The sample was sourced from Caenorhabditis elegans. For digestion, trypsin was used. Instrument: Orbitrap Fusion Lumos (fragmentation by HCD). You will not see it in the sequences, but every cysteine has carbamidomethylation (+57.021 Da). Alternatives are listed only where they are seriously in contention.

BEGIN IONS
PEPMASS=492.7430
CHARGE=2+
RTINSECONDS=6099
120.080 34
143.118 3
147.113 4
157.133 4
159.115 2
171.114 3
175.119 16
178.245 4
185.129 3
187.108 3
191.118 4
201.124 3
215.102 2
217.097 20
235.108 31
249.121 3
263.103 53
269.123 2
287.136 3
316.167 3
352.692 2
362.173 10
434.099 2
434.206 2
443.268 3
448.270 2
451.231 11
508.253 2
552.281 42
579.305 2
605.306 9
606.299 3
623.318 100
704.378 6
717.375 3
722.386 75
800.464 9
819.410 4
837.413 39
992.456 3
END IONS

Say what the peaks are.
{"120.080": "imm F", "143.118": "internal VA-CO", "171.114": "internal VA", "175.119": "y(1)", "187.108": "internal DV-CO", "215.102": "internal DV", "235.108": "a(2)", "263.103": "b(2)", "287.136": "y(2)-NH3", "352.692": "y(6)-H2O++", "362.173": "b(3)", "434.206": "y(3)-NH3", "451.231": "y(3)", "552.281": "y(4)", "605.306": "y(5)-H2O", "623.318": "y(5)", "704.378": "y(6)-H2O", "722.386": "y(6)", "819.410": "y(7)-H2O", "837.413": "y(7)"}

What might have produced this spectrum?
FDVATFER - 99%

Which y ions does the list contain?
y1, y3, y4, y5, y6 and y7.

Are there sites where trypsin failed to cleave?
Missed cleavages: none.

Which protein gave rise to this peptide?
Putative deoxyribose-phosphate aldolase (F09E5.3, Q19264), residues 20 to 27.